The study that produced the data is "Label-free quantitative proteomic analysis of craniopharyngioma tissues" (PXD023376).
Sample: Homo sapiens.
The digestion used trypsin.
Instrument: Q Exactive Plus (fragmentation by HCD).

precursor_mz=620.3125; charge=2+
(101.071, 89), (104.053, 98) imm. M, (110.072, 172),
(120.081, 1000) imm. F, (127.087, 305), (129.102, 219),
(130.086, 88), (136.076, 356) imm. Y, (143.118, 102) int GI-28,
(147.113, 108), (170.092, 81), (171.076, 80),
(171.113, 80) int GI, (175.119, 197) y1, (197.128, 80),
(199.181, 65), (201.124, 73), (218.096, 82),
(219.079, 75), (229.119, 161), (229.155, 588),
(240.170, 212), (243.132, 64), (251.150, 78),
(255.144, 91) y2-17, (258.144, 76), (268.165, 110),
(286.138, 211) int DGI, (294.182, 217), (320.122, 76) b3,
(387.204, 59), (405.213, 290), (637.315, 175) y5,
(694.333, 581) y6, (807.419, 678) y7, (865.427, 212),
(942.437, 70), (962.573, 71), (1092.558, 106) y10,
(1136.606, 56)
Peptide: FDGILGMAYPR (prob. 0.99)
Chemical formula: C57H86N14O15S; Theoretical neutral mass: 1238.6118 Da; Precursor mass error: -1.1 ppm; Species: Homo sapiens; Residues the ladder does not order: D2-G3, M7-P10